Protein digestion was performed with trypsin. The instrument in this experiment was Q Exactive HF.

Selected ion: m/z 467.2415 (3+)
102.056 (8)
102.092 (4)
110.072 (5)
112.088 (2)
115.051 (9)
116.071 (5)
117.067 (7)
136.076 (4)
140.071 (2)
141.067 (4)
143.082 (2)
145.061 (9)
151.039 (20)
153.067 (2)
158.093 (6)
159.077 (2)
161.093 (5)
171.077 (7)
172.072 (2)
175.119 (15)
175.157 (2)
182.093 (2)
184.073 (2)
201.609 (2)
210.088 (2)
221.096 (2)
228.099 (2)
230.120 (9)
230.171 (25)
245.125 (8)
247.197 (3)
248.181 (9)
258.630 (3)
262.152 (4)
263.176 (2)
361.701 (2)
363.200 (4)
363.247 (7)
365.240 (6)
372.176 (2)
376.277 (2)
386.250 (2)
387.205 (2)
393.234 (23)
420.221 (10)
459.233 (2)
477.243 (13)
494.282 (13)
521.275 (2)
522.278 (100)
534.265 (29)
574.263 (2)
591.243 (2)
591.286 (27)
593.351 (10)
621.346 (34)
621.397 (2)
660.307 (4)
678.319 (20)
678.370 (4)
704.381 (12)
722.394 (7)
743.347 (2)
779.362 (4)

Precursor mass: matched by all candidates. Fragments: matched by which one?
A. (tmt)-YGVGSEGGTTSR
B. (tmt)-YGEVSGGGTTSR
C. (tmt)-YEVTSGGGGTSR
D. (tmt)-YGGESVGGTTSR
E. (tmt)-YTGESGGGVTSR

Choice C, (tmt)-YEVTSGGGGTSR.

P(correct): 99%
What each peak is:
102.056 immonium E
112.088 immonium R-17
115.051 int. GG
117.067 int. SG-28
136.076 immonium Y
141.067 int. GT-18
145.061 int. SG
158.093 y1-17
159.077 int. GT
172.072 int. GGG
175.119 y1
201.609 y4-18^2
230.120 y5-18^2
230.171 whole tag
245.125 y2-17
258.630 y6-18^2
262.152 y2
363.200 y3
365.240 a1
393.234 b1
420.221 y4
459.233 y5-18
477.243 y5
494.282 a2
522.278 b2
534.265 y6
574.263 y7-17
591.286 y7
593.351 a3
621.346 b3
660.307 y8-18
678.319 y8
704.381 b4-18
722.394 b4
779.362 y9